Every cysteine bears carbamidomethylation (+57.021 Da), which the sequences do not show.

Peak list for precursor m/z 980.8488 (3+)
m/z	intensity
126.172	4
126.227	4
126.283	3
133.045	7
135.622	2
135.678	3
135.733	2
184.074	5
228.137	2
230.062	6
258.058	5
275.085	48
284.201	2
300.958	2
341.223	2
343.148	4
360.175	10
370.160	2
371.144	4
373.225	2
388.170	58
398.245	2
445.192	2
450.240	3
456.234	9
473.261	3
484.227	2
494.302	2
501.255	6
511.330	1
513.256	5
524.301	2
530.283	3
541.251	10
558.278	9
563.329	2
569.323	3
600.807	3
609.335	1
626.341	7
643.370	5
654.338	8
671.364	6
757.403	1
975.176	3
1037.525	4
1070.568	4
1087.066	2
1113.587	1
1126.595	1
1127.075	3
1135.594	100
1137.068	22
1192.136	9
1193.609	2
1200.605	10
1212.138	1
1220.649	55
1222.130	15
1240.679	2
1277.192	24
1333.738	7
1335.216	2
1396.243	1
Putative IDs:
  CNLLGLPVITATQMLDSMQNNPRPTR (fairly confident, 90%)
Error: +15.8 ppm; Explained intensity: 78%; Bond coverage: 10 of 25; From protein: Pyruvate kinase (pyk, A0A1D2LXA8); Organism: Brochothrix thermosphacta; Measured neutral mass: 2939.525 Da; Residues whose order the peaks leave open: C1-N2, I9-D16, M18-R23, P24-R26
Fragment assignments:
  133.05 a1
  228.14 int NL
  258.06 b2-NH3
  275.09 b2
  284.20 int LLG
  341.22 int NLL
  360.18 a3
  370.16 b3-H2O
  371.14 b3-NH3
  373.23 y3
  388.17 b3
  398.25 int NLLG
  473.26 a4
  484.23 b4-NH3
  501.26 b4
  530.28 a5
  541.25 b5-NH3
  558.28 b5
  600.81 y10++
  643.37 a6
  654.34 b6-NH3
  671.36 b6
  975.18 prec-NH3+++
  1037.53 y18++
  1087.07 y19++
  1113.59 y9
  1126.60 y20-H2O++
  1127.08 y20-NH3++
  1135.59 y20++
  1192.14 y21++
  1200.61 y10
  1212.14 y22-NH3++
  1220.65 y22++
  1277.19 y23++
  1333.74 y24++

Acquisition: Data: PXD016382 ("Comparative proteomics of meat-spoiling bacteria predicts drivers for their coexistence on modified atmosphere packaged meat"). Experimental condition: material: bacterial cells; medium: meat simulation medium; time: exponential growth phase. Proteins were proteolysed with trypsin. Peptides were fragmented with HCD and the spectra were recorded on Q Exactive HF-X.